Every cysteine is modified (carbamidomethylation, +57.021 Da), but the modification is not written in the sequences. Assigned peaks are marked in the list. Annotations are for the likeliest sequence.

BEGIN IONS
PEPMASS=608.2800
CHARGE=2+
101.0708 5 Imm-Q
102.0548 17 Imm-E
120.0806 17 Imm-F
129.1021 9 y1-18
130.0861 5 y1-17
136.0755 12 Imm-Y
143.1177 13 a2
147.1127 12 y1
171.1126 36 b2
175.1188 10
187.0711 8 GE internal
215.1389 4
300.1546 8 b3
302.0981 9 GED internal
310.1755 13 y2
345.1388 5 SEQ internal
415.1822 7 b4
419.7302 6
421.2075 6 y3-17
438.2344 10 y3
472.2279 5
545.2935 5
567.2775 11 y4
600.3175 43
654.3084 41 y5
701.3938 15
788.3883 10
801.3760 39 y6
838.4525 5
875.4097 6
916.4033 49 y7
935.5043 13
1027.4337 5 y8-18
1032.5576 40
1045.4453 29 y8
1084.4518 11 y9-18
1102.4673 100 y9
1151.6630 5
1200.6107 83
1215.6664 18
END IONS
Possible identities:
1. LGEDFSEQYK: 99%
PTMs: none; Chemical formula: C54H78N12O20; Bonds covered: 9 of 9; Order not fixed by the main ion series: none

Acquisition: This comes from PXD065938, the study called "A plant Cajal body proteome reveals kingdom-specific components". The sample analysed here came from Nicotiana benthamiana. Experimental condition: material: leaf nuclear fractions and isolated Cajal bodies; extract: fluorescence-activated sorted nuclei and particles, crosslink reversed; method: label-free, Orbitrap Exploris 480, top20 HCD; pooled peak list. Digestion was done with trypsin. The peak lists were processed by MaxQuant, which moves fragments of known charge to their 1+ m/z.